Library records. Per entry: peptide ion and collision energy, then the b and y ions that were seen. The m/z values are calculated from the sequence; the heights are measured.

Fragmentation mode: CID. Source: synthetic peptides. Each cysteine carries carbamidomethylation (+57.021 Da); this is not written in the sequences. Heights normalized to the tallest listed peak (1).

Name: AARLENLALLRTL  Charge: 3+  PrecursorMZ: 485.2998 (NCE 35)
(233.1496,0.040) [y2]; (299.1826,0.050) [b3]; (308.2130,0.280) [y5^2]; (328.1797,0.020) [b6^2]; (343.7316,0.120) [y6^2]
(384.7218,0.490) [b7^2]; (389.2507,0.250) [y3]; (400.2737,0.040) [y7^2]; (412.2667,0.260) [b4]; (420.2403,1.000) [b8^2]
(457.2951,0.020) [y8^2]; (476.7823,0.110) [b9^2]; (502.3347,0.810) [y4]; (533.3244,0.130) [b10^2]; (541.3093,0.050) [b5]
(611.3749,0.250) [b11^2]; (615.4188,0.970) [y5]; (655.3522,0.070) [b6]; (656.4090,0.030) [y11^2]; (661.8988,0.130) [b12^2]
(686.4559,0.300) [y6]; (768.4363,0.160) [b7]; (839.4734,0.240) [b8]; (952.5574,0.040) [b9]

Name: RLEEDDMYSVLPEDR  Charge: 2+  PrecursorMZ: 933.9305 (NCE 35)
(270.1924,0.010) [b2]; (290.1459,0.060) [y2]; (399.2350,0.060) [b3]; (419.1885,0.020) [y3]; (516.2413,0.150) [y4]
(526.7213,0.020) [b8^2]; (528.2776,0.100) [b4]; (555.2684,0.020) [y9^2]; (570.2373,0.020) [b9^2]; (612.7819,0.040) [y10^2]
(629.3253,0.090) [y5]; (643.3046,0.540) [b5]; (670.2953,0.020) [y11^2]; (676.3135,0.030) [b11^2]; (724.8400,0.020) [b12^2]
(728.3937,0.070) [y6]; (734.8167,0.020) [y12^2]; (758.3315,0.820) [b6]; (789.3613,0.020) [b13^2]; (799.3380,0.030) [y13^2]
(815.4258,0.090) [y7]; (846.8747,0.020) [b14^2]; (855.8800,0.030) [y14^2]; (889.3720,0.250) [b7]; (978.4891,0.070) [y8]
(1052.4353,0.040) [b8]; (1109.5295,1.000) [y9]; (1139.4674,0.050) [b9]; (1224.5565,0.600) [y10]; (1238.5358,0.120) [b10]
(1339.5835,0.130) [y11]; (1351.6199,0.380) [b11]; (1448.6726,0.010) [b12]; (1468.6261,0.090) [y12]; (1577.7152,0.230) [b13]
(1597.6687,0.040) [y13]; (1692.7422,0.380) [b14]; (1710.7527,0.070) [y14]

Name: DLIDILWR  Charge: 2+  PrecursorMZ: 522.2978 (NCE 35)
(175.1190,0.090) [y1]; (229.1183,0.500) [b2]; (342.2024,0.280) [b3]; (351.7003,0.010) [y5^2]; (361.1983,0.560) [y2]
(408.2423,0.210) [y6^2]; (457.2293,0.200) [b4]; (464.7844,0.060) [y7^2]; (474.2823,0.490) [y3]; (570.3134,0.340) [b5]
(587.3664,0.150) [y4]; (683.3974,0.440) [b6]; (702.3933,1.000) [y5]; (815.4774,0.800) [y6]; (869.4767,0.130) [b7]

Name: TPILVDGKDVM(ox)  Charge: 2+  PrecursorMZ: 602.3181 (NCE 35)
(199.1077,0.090) [b2]; (265.1216,0.020) [y2]; (283.1361,0.010) [y5^2]; (312.1918,0.360) [b3]; (380.1486,0.030) [y3]
(412.7475,0.010) [b8^2]; (425.2758,0.280) [b4]; (470.2609,0.030) [b9^2]; (503.2679,0.090) [y9^2]; (508.2436,0.040) [y4]
(519.7951,0.120) [b10^2]; (524.3442,0.230) [b5]; (551.7943,0.230) [y10^2]; (565.2650,0.280) [y5]; (639.3712,0.140) [b6]
(680.2920,0.730) [y6]; (696.3926,0.020) [b7]; (779.3604,1.000) [y7]; (824.4876,0.040) [b8]; (892.4445,0.520) [y8]
(939.5146,0.060) [b9]; (1005.5285,0.130) [y9]; (1038.5830,0.240) [b10]

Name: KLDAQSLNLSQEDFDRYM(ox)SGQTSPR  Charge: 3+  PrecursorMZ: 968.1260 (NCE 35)
(357.2133,0.111) [b3]; (599.8250,0.389) [b11^2]; (730.8330,0.556) [y12^2]; (732.3635,0.111) [y7]; (756.4250,0.222) [b7]
(788.3464,0.167) [y13^2]; (852.8677,0.111) [y14^2]; (879.3989,0.056) [y8]; (916.8970,0.111) [y15^2]; (930.9579,0.056) [b16^2]
(960.4130,0.111) [y16^2]; (983.5520,0.056) [b9]; (1016.9551,0.278) [y17^2]; (1042.4623,0.222) [y9]; (1073.9766,0.667) [y18^2]
(1130.5186,0.444) [y19^2]; (1174.0345,1.000) [y20^2]; (1198.6426,0.222) [b11]; (1238.0638,0.333) [y21^2]; (1273.5824,0.889) [y22^2]
(1327.6852,0.056) [b12]; (1331.0959,1.000) [y23^2]; (1387.6379,0.556) [y24^2]; (1442.7122,0.222) [b13]; (1704.8075,0.111) [b15]

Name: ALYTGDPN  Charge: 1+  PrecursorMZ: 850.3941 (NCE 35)
(345.1405,0.050) [y3]; (348.1918,0.070) [b3]; (402.1619,0.020) [y4]; (449.2395,0.090) [b4]; (503.2096,0.190) [y5]
(506.2609,0.020) [b5]; (621.2878,1.000) [b6]; (666.2729,0.300) [y6]; (718.3406,0.020) [b7]

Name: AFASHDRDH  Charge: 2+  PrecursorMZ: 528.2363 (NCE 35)
(156.0768,0.090) [y1]; (219.1128,0.284) [b2]; (290.1499,0.075) [b3]; (340.1490,0.164) [y5^2]; (383.6650,0.478) [y6^2]
(393.1881,0.045) [b7^2]; (419.1835,1.000) [y7^2]; (427.2048,0.642) [y3]; (450.7016,0.940) [b8^2]; (492.7177,0.522) [y8^2]
(514.2408,0.299) [b5]; (542.2318,0.284) [y4]; (629.2678,0.239) [b6]; (679.2906,0.224) [y5]; (766.3227,0.239) [y6]
(785.3689,0.045) [b7]; (837.3598,0.090) [y7]; (900.3959,0.672) [b8]

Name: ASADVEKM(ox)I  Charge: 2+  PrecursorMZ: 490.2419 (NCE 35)
(159.0764,0.100) [b2]; (230.1135,0.030) [b3]; (279.1373,0.180) [y2]; (318.1753,0.020) [y5^2]; (345.1405,0.220) [b4]
(351.1768,0.010) [b7^2]; (375.6888,0.160) [y6^2]; (407.2323,0.310) [y3]; (411.2073,0.230) [y7^2]; (424.6945,1.000) [b8^2]
(444.2089,0.460) [b5]; (454.7233,0.230) [y8^2]; (536.2748,0.650) [y4]; (573.2515,0.210) [b6]; (635.3433,0.340) [y5]
(701.3464,0.450) [b7]; (750.3702,0.370) [y6]; (821.4073,0.440) [y7]; (848.3818,0.800) [b8]; (908.4393,0.020) [y8]